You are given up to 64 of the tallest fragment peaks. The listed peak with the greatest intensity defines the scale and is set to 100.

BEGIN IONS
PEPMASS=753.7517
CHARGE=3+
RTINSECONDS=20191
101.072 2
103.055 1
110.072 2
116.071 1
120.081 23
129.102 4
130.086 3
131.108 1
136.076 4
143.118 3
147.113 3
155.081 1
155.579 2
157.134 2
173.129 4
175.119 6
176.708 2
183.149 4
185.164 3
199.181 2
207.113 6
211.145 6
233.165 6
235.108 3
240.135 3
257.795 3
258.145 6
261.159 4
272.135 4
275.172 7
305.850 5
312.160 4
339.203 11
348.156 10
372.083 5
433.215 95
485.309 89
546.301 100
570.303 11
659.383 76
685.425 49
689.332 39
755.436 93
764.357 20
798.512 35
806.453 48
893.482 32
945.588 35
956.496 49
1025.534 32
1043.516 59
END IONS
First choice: STGVFLHDVSLASFLSLPLQK
Confidence: 0.90
Error: +1.0 ppm; Observed mass: 2258.233 Da
Ions assigned: y4 at 485.309; b10 at 1043.516; y6 at 685.425; b9 at 956.496; y8 at 945.588; y7 at 798.512; imm F at 120.081; int PLQ at 339.203; y2 at 275.172; y2-NH3 at 258.145; y1-H2O at 129.102; y1 at 147.113; y1-NH3 at 130.086; imm H at 110.072; imm Q at 101.072

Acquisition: The study covers Homo sapiens and Toxoplasma gondii RH. Sample conditions: strain: RH AP2XII-1 mAID / AP2XI-2 mAID; material: infected human foreskin fibroblast cells; genotype: AP2XII-1 and AP2XI-2 conditional double knockdown (auxin-inducible degron); treatment: indole-3-acetic acid (AP2 depletion); time: 48 h; medium: DMEM with 10% fetal bovine serum. Digestion enzyme: trypsin. Instrument of acquisition: Q Exactive HF.